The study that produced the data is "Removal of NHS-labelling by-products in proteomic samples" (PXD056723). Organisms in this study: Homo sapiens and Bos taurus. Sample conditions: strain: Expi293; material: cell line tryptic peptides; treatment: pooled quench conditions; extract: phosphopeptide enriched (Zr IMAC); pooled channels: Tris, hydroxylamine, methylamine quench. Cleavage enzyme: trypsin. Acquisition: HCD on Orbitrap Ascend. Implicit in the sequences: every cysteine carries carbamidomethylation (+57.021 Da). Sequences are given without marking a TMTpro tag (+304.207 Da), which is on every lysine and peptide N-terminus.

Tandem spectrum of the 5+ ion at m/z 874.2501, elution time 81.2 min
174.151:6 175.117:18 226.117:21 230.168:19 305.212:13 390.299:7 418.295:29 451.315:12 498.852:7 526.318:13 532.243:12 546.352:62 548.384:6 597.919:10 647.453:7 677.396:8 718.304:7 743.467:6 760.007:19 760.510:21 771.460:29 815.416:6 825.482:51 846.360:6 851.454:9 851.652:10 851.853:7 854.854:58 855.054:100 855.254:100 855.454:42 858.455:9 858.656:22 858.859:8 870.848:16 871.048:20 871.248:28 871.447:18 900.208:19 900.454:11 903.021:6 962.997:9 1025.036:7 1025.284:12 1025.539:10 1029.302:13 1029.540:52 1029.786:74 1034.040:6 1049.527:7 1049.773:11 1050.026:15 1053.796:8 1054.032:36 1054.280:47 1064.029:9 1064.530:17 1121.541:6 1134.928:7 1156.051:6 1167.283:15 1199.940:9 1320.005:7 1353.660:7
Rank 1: IQPQPPDEDGDHS(ph)DKEDEQPQVVVLKK
Confidence: high
PTMs: phosphorylation on S13
Monoisotopic mass: 4366.2840 Da
Precursor error: -16.0 ppm
Matched intensity: 24%
Cleavages seen: 9 of 26
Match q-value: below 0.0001
From protein: Uncharacterized protein KIAA1143 (KIAA1143, Q96AT1)
Position in protein: 38-64
Measured neutral mass: 4366.214 Da
Peak identities:
- y1+, 451.315
- y3++, 498.852
- y4++, 548.384
- y5++, 597.919
- y6++, 647.453
- y8++, 760.007
- b1+, 418.295
- b2+, 546.352
- b4+, 771.460
- a1+, 390.299
- a4+, 743.467
- parent-NH3^5, 870.848
- cleaved tag, 305.212
- y8++ 13C, 760.510
- parent-NH3^5 13C, 871.048
- parent-NH3^5 13C2, 871.248
- parent-NH3^5 13C3, 871.447